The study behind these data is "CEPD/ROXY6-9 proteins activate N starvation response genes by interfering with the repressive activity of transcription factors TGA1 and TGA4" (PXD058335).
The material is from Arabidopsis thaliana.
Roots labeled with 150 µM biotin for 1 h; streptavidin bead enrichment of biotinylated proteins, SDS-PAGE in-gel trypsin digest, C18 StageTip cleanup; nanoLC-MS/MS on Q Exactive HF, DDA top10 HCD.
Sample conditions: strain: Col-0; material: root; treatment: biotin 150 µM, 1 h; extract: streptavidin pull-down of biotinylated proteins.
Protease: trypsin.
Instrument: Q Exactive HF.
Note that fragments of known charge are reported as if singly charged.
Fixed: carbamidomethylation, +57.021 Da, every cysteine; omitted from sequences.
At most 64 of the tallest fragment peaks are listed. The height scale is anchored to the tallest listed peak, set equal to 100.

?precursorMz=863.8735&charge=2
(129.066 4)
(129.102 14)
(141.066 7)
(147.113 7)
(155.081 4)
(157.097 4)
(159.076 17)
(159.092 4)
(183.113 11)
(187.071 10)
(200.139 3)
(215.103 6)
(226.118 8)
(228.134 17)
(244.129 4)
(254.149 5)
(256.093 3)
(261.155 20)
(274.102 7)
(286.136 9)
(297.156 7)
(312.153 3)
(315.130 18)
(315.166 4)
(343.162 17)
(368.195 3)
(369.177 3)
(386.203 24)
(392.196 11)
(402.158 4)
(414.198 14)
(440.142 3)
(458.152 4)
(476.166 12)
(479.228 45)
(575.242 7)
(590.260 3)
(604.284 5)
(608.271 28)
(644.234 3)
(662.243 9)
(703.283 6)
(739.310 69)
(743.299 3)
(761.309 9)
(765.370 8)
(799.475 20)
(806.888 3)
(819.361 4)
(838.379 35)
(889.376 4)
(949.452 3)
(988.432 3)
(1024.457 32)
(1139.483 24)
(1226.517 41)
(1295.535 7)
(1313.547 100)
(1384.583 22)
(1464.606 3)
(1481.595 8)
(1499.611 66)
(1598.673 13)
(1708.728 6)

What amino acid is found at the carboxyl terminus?
Residue: lysine (K).

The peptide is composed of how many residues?
Number of residues: 16.

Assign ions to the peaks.
147.113: y1 +K
261.155: y2 +N
392.196: y3 +M
479.228: y4 +S
608.271: y5 +E
739.310: y6 +M
838.379: y7 +V
1024.457: y8 +W
1139.483: y9 +D
1226.517: y10 +S
1313.547: y11 +S
1384.583: y12 +A
1499.611: y13 +N(+0.98)
1598.673: y14 +V
129.066: b2 +AG
228.134: b3 +V
343.162: b4 +N(+0.98)
414.198: b5 +A
703.283: b8 +SSD
988.432: b10 +WV
129.102: y1-H2O
244.129: y2-NH3
590.260: y5-H2O
1295.535: y11-H2O
1481.595: y13-H2O
200.139: a3
315.166: a4
386.203: a5
141.066: internal AS-H2O
157.097: internal GV
159.076: internal AS
187.071: internal N(+0.98)A
215.103: internal VN(+0.98)
256.093: internal N(+0.98)AS-H2O
274.102: internal N(+0.98)AS
159.092: Imm-W

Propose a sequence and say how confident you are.
#1 AGVN(+0.98)ASSDWVMESMNK (near certain, 99%)

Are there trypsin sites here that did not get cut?
It has none.

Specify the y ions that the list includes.
y1, y2, y3, y4, y5, y6, y7, y8, y9, y10, y11, y12, y13 and y14.

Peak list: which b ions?
b2, b3, b4, b5, b8 and b10.

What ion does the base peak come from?
The annotation at m/z 1313.547 is y11, which stands for the last 11 residues (SSDWVMESMNK), charge 1+.